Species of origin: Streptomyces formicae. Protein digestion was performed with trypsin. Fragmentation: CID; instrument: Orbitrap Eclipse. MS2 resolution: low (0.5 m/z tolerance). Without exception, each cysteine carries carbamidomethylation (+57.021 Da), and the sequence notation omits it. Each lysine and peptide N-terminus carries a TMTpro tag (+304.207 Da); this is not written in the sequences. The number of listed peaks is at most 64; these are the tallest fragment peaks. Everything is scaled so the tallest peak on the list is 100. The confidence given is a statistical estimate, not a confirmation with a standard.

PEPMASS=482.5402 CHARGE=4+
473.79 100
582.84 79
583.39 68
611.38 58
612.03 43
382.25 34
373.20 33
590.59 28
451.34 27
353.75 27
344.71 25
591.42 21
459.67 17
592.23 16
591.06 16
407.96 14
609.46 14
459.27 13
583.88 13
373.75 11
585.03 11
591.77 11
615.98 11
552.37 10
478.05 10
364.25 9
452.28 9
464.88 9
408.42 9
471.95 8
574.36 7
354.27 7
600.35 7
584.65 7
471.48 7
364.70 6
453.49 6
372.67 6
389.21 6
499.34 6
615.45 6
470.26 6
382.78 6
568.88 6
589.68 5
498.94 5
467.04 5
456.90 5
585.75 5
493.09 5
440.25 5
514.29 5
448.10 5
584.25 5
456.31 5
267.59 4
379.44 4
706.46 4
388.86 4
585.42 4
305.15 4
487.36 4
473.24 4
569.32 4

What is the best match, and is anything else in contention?
  VLARPEGHGPGTK, probability 99%

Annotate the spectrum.
451.34 → y1
552.37 → y2
609.46 → y3
706.46 → y4
353.75 → y4++
382.25 → y5++
373.20 → b4++
582.84 → b8++
611.38 → b9++
452.28 → y1 M+1

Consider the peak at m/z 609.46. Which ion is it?
m/z 609.46 is y3: the last 3 residues (GTK), charge 1+.

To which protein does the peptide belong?
Acyl-CoA dehydrogenase (J4032_00550, A0ABY3WCA4), residues 212 to 224 (other genes whose proteins hold it: 1).

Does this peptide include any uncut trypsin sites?
None present.

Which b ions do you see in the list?
b4, b8 and b9.